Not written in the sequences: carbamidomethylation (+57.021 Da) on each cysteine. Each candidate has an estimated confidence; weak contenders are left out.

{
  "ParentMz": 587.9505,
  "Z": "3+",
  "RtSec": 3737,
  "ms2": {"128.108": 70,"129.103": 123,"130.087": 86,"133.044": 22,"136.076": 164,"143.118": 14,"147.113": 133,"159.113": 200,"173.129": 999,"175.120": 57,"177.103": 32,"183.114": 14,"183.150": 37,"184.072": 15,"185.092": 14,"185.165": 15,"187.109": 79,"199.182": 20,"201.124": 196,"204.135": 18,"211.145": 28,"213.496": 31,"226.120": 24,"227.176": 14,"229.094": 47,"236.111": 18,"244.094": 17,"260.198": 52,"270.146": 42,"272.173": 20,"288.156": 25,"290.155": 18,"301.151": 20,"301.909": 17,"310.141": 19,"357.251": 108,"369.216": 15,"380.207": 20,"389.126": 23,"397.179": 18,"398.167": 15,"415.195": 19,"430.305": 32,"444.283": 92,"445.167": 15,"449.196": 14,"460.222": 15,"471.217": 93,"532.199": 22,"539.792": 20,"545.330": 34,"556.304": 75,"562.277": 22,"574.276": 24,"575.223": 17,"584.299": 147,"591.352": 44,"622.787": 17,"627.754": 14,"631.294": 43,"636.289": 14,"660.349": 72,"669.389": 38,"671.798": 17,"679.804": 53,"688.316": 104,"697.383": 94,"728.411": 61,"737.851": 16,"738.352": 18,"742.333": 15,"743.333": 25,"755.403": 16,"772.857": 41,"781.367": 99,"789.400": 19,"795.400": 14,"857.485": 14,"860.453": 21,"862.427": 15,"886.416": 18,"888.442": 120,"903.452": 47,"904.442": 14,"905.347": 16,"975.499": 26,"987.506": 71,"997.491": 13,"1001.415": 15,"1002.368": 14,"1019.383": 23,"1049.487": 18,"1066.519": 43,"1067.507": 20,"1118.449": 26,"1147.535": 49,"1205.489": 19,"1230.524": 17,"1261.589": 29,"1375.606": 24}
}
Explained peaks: 147.11 y1; 260.20 y2; 357.25 y3; 444.28 y4; 591.35 y5; 728.41 y6; 888.44 y7; 987.51 y8; 1147.54 y9; 574.28 y9++; 1261.59 y10; 631.29 y10++; 688.32 y11++; 737.85 y12++; 781.37 y13++; 201.12 b2; 288.16 b3; 129.10 y1-H2O; 130.09 y1-NH3; 622.79 y10-NH3++; 679.80 y11-NH3++; 772.86 y13-NH3++; 183.11 b2-H2O; 270.15 b3-H2O; 369.22 b4-H2O; 173.13 a2; 159.11 internal-SV-CO; 183.15 internal-PL-CO; 185.09 internal-SP; 187.11 internal-SV; 211.15 internal-PL; 229.09 internal-NN; 301.15 internal-SVN; 389.13 internal-NNC; 415.20 internal-SVNN; 445.17 internal-CHF; 532.20 internal-CHFS; 133.04 imm(C(cam)); 738.35 y12++ isotope
Assignment: SISVNNCVCHFSPLK
Assignment confidence: confident
Other candidates: none
Mods: only the fixed ones
Monoisotopic mass: 1760.8338 Da
Intensity explained: 63%
Cleavages seen: 13 of 14
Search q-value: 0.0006
Source protein: Proliferation-associated protein 2G4 (PA2G4, Q9UQ80)
Location: 79-93
Protein's organism: Homo sapiens
Neutral mass: 1760.830 Da
Peptide ends: one end was not made by the enzyme

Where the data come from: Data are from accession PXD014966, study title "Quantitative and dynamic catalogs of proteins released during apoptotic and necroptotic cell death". This one is from Homo sapiens. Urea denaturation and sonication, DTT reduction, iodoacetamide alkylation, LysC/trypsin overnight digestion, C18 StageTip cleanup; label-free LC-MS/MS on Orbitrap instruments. Enzyme: trypsin. Fragmentation used: HCD.